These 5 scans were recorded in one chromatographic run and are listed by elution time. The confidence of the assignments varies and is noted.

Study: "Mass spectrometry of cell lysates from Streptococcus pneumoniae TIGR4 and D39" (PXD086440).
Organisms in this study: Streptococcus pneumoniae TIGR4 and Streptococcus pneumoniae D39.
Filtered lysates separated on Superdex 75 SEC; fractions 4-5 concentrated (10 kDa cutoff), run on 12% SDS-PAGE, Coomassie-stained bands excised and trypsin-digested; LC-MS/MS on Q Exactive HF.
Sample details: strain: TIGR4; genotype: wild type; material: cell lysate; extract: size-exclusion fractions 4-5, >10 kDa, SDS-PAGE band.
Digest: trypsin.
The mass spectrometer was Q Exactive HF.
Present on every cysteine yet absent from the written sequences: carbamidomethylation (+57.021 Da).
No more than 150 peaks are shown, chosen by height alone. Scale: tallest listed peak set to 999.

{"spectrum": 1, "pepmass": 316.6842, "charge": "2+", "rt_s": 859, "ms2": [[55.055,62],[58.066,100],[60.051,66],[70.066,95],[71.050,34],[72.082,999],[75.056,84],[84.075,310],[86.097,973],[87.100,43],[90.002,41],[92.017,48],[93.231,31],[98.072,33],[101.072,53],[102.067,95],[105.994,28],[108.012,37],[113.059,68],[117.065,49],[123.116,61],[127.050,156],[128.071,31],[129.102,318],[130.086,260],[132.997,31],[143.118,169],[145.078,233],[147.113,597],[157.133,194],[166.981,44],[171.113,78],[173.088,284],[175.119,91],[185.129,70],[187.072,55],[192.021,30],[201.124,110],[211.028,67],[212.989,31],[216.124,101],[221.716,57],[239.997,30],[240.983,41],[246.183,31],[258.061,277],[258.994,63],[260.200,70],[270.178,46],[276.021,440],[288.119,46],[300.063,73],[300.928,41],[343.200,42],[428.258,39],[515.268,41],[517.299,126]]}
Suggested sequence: unassigned

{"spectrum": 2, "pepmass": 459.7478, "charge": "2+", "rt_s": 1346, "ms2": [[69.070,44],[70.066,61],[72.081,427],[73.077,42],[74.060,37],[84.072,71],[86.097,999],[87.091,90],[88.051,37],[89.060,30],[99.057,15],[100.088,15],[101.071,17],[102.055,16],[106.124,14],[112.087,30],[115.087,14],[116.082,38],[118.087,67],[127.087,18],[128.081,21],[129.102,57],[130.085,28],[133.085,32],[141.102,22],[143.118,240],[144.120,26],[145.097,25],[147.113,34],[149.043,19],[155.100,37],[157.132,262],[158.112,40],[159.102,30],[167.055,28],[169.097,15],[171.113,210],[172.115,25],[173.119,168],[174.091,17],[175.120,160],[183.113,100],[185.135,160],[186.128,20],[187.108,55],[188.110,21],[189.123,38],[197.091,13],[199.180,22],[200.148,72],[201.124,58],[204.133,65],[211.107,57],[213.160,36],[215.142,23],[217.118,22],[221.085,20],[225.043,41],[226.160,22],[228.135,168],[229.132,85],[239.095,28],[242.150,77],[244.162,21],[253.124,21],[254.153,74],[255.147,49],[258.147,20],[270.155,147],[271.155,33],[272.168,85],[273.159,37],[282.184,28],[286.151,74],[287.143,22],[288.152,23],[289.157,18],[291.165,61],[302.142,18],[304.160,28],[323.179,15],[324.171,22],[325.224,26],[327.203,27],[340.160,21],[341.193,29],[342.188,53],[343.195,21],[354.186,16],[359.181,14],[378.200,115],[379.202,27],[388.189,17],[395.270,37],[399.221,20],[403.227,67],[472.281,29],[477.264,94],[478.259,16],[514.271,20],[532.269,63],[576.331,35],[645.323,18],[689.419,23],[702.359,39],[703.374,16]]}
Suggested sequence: unknown
A peptide near this m/z would explain some peaks: INLVVSSGK/2 at m/z 458.78, with 147.113 y1, 204.133 y2, 228.135 b2, 291.165 y3, 378.200 y4, 477.264 y5, 576.331 y6, 689.419 y7

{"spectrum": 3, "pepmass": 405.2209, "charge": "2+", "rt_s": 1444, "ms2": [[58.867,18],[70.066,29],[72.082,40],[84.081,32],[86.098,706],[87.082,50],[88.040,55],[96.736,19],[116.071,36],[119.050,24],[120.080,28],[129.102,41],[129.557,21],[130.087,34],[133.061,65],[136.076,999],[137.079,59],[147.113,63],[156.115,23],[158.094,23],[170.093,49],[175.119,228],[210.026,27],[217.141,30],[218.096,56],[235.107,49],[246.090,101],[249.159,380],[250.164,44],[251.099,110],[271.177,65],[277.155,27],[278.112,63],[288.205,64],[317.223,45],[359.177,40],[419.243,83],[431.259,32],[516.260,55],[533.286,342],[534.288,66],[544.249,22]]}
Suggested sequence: unassigned

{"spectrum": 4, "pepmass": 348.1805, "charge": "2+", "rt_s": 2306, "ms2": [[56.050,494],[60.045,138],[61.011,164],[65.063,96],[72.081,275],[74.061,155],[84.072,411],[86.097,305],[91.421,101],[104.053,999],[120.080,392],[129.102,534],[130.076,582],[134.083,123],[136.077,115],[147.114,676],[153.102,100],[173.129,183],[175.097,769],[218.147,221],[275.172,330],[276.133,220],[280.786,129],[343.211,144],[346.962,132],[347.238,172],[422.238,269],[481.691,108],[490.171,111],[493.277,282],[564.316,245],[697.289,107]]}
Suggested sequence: MAAFGAK
Reliability: confident
Precursor error: -1.1 ppm
Fragment matches: 104.053 immonium M, 120.080 immonium F, 129.102 y1-H2O, 147.114 y1, 218.147 y2, 275.172 y3, 276.133 internal AFG, 422.238 y4, 493.277 y5, 564.316 y6

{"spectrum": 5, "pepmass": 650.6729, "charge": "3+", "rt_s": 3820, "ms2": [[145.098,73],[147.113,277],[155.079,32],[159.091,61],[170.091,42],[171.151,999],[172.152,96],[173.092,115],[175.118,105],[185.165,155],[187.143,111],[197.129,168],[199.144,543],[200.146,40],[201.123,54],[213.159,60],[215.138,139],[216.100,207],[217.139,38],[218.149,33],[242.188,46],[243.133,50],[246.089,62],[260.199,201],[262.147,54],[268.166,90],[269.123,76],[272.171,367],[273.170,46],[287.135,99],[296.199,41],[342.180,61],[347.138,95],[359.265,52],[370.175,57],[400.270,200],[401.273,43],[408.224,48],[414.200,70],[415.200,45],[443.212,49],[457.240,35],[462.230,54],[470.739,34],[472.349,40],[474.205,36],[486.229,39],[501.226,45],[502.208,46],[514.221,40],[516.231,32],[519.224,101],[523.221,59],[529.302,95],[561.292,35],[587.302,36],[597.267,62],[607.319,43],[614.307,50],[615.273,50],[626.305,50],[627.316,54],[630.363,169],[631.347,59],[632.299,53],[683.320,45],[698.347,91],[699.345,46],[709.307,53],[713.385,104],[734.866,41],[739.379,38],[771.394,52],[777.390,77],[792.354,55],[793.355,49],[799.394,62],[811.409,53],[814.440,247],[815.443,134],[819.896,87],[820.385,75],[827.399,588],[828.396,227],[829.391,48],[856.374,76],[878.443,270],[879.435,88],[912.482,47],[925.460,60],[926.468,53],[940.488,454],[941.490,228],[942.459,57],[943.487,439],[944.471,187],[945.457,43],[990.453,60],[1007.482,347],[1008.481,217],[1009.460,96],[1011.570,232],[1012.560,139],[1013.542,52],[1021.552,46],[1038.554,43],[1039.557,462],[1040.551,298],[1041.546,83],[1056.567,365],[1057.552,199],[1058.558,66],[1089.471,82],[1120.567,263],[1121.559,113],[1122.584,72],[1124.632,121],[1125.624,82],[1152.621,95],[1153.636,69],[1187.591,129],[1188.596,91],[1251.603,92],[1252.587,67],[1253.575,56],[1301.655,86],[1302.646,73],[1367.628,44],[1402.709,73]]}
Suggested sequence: VVITATNMLETM[Oxidation]TEKPR
Reliability: confident
Precursor error: +0.4 ppm
Fragment matches: 171.151 a2, 175.118 y1, 199.144 b2, 200.146 b2 iso1, 269.123 internal ATN-H2O, 272.171 y2, 287.135 internal ATN, 347.138 internal TNM, 400.270 y3, 401.273 y3 iso1, 529.302 y4, 626.305 y10++, 630.363 y5, 683.320 y11++, 777.390 y6, 814.440 y7-CH4SO, 815.443 y7-CH4SO iso1, 819.896 y14++, 878.443 y7, 879.435 b16-H2O++, 943.487 y8-CH4SO, 990.453 y8-NH3, 1007.482 y8, 1008.481 y8 iso1, 1056.567 y9-CH4SO, 1120.567 y9, 1251.603 y10, 1301.655 y11-CH4SO
Probable co-eluting peptide: ERNNLAELVIK/2 at m/z 649.88, with 147.113 y1, 359.265 y3, 472.349 y4, 627.316 b5, 827.399 b7, 940.488 b8, 1039.557 b9